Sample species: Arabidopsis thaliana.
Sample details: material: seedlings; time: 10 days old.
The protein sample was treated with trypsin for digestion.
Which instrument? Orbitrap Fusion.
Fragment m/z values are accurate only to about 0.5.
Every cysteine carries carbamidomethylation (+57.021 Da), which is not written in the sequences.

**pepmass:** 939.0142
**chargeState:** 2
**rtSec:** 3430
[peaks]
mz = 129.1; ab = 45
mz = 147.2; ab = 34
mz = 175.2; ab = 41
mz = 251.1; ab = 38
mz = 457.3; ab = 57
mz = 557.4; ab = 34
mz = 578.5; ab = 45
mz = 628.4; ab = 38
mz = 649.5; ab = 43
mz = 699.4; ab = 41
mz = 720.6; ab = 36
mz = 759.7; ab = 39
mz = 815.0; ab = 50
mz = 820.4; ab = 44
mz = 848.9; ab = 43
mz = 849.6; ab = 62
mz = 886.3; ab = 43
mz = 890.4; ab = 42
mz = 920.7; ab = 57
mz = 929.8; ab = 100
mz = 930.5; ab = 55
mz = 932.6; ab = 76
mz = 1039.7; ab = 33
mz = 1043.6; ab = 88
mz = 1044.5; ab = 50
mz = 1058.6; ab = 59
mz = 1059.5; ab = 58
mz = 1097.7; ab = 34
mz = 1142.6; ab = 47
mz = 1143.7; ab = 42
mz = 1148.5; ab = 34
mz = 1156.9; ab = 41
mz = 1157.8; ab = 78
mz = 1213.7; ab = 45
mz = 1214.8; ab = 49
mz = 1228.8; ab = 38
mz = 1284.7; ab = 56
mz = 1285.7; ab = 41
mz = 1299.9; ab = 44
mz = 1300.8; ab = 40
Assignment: LHVEVAAVAENVGTAGALR, fairly confident, 90%
Formula: C81H137N25O26
Calculated monoisotopic mass: 1876.0167 Da
Bonds covered: 5 of 18
Observed mass: 1876.014 Da
Order taken from the database: L1-V5, A9-L18
Ions assigned:
1157.8  y12
1058.6  y11
930.5  precursor-H2O(2+)
1214.8  b12-H2O
578.5  b5
1299.9  y14
649.5  b6
175.2  y1
1300.8  y14 isotope
1228.8  y13
720.6  b7